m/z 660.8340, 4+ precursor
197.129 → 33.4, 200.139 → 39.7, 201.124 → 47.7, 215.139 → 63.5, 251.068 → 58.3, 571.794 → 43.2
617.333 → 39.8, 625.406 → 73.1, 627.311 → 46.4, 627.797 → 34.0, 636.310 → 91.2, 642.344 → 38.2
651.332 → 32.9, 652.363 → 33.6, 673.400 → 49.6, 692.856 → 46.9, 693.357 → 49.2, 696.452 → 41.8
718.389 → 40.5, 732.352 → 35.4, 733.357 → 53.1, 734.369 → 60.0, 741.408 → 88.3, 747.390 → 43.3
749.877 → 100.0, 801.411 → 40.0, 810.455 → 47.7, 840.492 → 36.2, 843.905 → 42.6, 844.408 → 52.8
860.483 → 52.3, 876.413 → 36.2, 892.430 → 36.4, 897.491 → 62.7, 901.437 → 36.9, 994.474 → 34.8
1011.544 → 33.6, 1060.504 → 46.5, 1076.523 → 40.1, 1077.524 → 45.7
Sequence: VGDKVIEVNGMNIENMSHGDVVKR
Assignment confidence: probable, 90%
Mods: none
Formula: C110H186N34O37S2
Monoisotopic mass: 2639.3160 Da
Bonds covered: 11 of 23
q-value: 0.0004
Measured neutral mass: 2639.307 Da
Order taken from the database: V1-E7, N15-M16, G19-R24
Ion assignments: 571.794 is b11++, 627.311 is y11-H2O++, 627.797 is y11-NH3++, 636.310 is y11++, 673.400 is y6, 692.856 is y12++, 693.357 is y12++ iso1, 741.408 is b7, 749.877 is b14++, 810.455 is y7, 840.492 is b8, 843.905 is y15++, 844.408 is y15++ iso1, 892.430 is y16-NH3++, 897.491 is y8, 1011.544 is b10

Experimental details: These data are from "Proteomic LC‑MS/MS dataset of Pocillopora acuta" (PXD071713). Organism of origin: Pocillopora acuta. Sample details: material: whole larvae (pool of 10); time: planula larva. The proteins underwent trypsin digestion. Measured on Q Exactive HF (HCD).